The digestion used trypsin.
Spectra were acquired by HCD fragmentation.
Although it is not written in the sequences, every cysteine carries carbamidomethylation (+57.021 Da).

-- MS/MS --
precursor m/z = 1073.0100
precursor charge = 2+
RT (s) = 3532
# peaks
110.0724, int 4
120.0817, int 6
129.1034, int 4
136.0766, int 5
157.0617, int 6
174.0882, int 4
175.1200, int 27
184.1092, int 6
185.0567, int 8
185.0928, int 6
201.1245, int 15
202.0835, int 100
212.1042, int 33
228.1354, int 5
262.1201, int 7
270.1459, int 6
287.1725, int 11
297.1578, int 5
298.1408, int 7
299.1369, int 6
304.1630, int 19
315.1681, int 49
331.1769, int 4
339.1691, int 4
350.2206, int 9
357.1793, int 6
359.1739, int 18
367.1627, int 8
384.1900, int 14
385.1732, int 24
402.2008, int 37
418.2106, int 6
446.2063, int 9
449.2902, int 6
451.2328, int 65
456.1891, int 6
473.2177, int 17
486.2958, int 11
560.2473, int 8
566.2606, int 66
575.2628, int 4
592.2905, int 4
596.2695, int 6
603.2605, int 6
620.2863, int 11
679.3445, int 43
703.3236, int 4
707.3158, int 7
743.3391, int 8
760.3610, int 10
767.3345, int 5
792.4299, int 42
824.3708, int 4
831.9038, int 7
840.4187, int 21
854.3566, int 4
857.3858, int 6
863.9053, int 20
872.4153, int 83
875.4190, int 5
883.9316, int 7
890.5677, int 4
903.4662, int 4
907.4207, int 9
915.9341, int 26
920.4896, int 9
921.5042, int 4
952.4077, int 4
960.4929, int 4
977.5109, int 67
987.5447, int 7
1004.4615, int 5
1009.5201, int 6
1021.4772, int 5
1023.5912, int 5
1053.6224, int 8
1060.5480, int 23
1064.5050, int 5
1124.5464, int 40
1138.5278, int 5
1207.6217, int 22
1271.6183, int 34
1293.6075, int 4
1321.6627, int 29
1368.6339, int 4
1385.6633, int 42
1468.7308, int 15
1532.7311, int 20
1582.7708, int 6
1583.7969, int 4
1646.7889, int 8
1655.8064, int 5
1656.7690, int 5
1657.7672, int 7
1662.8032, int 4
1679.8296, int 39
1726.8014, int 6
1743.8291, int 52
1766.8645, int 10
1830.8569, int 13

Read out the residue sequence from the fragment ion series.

The 2+ precursor at m/z 1073.0100 corresponds to a neutral mass of 2144.005 Da.

Reading the y ions from the C-terminus, with water plus a proton (19.018) as the start:
y1 175.1200: +156.1022 = R
y2 304.1630: +129.0430 = E
y3 451.2328: +147.0698 = F
y4 566.2606: +115.0278 = D
y5 679.3445: +113.0839 = L/I
y6 792.4299: +113.0854 = L/I
y7 920.4896: +128.0597 = Q
y8 977.5109: +57.0213 = G
y9 1124.5464: +147.0355 = M(+15.99)
y10 1271.6183: +147.0719 = F
y11 1385.6633: +114.0450 = N
y12 1532.7311: +147.0678 = F
y14 1743.8291: +211.0980 = a gap that could be N + P
y15 1830.8569: +87.0278 = S
Remaining mass between the last y ion and MH+: 314.16 = a gap that could be K + W, or Q + W

b-ion series, N-terminus onward, starting at 1.007 (a proton):
b2 202.0835: +201.0762 = a gap that could be N + S
b3 315.1681: +113.0846 = L/I
b4 402.2008: +87.0327 = S
b? 760.3610: +358.1602 = a stretch that the mass alone does not identify
b? 1021.4772: +261.1162 = a gap that could be F + N

Sequence with mass gaps: [gap 201.0762]LS[gap 211.0980]FNFM[Oxidation]GQLLDFER. Each L may be isoleucine.

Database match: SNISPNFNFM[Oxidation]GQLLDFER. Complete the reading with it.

201.0762 = SN (calculated 201.075)
211.0980 = PN (calculated 211.096)
Its calculated mass is 2144.000 Da, and the precursor gives 2144.005.

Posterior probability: 99%
Marked peaks: imm F (120.0817), a2 (174.0882), y1 (175.1200), int PN-CO (184.1092), b2-NH3 (185.0567), int SP (185.0928), int IS (201.1245), b2 (202.0835), int PN (212.1042), int NI (228.1354), int NF (262.1201), a3 (287.1725), b3-H2O (297.1578), b3-NH3 (298.1408), int SPN (299.1369), y2 (304.1630), b3 (315.1681), int PNF (359.1739), b4-H2O (384.1900), b4-NH3 (385.1732), b4 (402.2008), int SPNF (446.2063), y3 (451.2328), int PNFN (473.2177), y4 (566.2606), b6-NH3 (596.2695), int PNFNF (620.2863), y5 (679.3445), b7-NH3 (743.3391), b7 (760.3610), y6 (792.4299), y14-CH4SO(2+) (840.4187), b8-NH3 (857.3858), y14-NH3(2+) (863.9053), y14(2+) (872.4153), y15-CH4SO(2+) (883.9316), y7-NH3 (903.4662), y15-NH3(2+) (907.4207), y15(2+) (915.9341), y7 (920.4896), y8-NH3 (960.4929), y8 (977.5109), b9-NH3 (1004.4615), b9 (1021.4772), y9-CH4SO (1060.5480), p-NH3(2+) (1064.5050), y9 (1124.5464), y10-CH4SO (1207.6217), y10 (1271.6183), y11-CH4SO (1321.6627), y11-NH3 (1368.6339), y11 (1385.6633), y12-CH4SO (1468.7308), y12 (1532.7311), y13-CH4SO (1582.7708), y14-CH4SO (1679.8296), y14-NH3 (1726.8014), y14 (1743.8291), y15-CH4SO (1766.8645), y15 (1830.8569)